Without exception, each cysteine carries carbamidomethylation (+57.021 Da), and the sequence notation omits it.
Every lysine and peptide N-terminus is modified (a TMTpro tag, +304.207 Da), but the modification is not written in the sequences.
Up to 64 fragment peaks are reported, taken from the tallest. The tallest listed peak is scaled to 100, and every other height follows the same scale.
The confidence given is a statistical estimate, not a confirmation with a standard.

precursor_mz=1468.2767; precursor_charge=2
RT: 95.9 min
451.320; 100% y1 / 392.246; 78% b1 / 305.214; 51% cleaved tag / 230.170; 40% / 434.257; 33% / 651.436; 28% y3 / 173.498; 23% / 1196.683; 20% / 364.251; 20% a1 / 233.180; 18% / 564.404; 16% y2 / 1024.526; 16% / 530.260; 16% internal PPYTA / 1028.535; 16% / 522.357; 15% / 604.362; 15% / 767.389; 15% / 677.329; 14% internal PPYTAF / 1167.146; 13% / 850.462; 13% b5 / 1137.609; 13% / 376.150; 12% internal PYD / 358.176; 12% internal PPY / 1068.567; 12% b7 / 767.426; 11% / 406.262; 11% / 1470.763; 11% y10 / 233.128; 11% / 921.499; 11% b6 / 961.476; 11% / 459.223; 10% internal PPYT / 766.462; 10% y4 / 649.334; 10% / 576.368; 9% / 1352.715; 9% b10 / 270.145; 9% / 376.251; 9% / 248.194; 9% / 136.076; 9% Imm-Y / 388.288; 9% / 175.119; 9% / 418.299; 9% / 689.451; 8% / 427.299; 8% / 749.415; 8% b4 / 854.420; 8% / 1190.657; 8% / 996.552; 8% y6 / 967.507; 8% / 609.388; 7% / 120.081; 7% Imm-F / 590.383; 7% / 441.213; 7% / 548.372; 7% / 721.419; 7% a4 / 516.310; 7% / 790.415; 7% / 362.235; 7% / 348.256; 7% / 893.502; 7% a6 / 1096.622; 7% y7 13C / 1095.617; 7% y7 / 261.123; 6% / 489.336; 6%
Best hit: SPPYTAFLGNLPYDVTEDSIK
ID confidence: firm, 99%
Modifications: only the fixed ones | Theoretical neutral mass: 2934.5512 Da | Precursor mass error: -4.2 ppm | Protein match: Eukaryotic translation initiation factor 4B (Eif4b, Q5RKG9) | Protein positions: 93-113 | Species: Rattus norvegicus | Measured neutral mass: 2934.539 Da | Stretches of unproven order: P2-Y4, L8-N10, P12-D14, T16-E17

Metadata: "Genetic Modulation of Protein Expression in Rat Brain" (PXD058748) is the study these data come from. The analysed material came from Rattus norvegicus. Proteins were proteolysed with trypsin. These are HCD spectra acquired on Orbitrap Fusion.